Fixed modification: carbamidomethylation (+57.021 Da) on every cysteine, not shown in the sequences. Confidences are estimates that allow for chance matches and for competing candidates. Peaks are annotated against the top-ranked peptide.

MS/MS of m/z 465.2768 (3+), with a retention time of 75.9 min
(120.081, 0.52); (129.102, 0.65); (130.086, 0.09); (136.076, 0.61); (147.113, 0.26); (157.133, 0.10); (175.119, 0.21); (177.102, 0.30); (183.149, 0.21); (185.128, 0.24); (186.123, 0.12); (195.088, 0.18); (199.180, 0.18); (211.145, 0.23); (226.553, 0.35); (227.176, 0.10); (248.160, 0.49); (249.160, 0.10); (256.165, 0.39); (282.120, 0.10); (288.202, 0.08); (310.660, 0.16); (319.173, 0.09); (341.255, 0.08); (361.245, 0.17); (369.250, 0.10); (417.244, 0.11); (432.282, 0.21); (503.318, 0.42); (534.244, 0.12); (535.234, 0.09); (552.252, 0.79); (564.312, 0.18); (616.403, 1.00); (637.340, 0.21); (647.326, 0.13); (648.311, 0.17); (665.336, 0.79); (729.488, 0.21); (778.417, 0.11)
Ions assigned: 616.403 y6; 665.336 b7; 552.252 b6; 129.102 y1-H2O; 248.160 y2; 503.318 y5; 256.165 internal LAA; 147.113 y1; 185.128 internal LA; 637.340 a7; 432.282 y4; 729.488 y7; 199.180 internal II-CO; 195.088 b2; 361.245 y3; 648.311 b7-NH3; 647.326 b7-H2O; 534.244 b6-H2O; 778.417 b8; 157.133 internal LA-CO; 369.250 internal ILAA; 227.176 internal II; 282.120 b3; 130.086 y1-NH3
Interpretation: GHSVGNIILAALTK - near certain, 99%
Theoretical neutral mass: 1392.8089 Da
Mass error: -0.2 ppm
Share of listed intensity explained: 68%
Bond coverage: 10 of 13
Taxon: Fervidobacterium pennivorans

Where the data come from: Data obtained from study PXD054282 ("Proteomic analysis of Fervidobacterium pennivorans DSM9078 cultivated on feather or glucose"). The origin of the sample is Fervidobacterium pennivorans DSM 9078. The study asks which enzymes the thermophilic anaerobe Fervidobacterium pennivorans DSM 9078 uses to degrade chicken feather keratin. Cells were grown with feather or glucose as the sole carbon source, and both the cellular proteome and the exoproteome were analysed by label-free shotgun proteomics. Proteins were extracted by bead-beating, briefly run into SDS-PAGE as a single band, alkylated and digested with trypsin. Peptides were analysed on an Orbitrap Exploris 480 in data-dependent mode and quantified by spectral counting. Conditions of this sample: strain: DSM 9078; genome: CP003260. The proteins underwent trypsin digestion. Instrument | Orbitrap Exploris 480.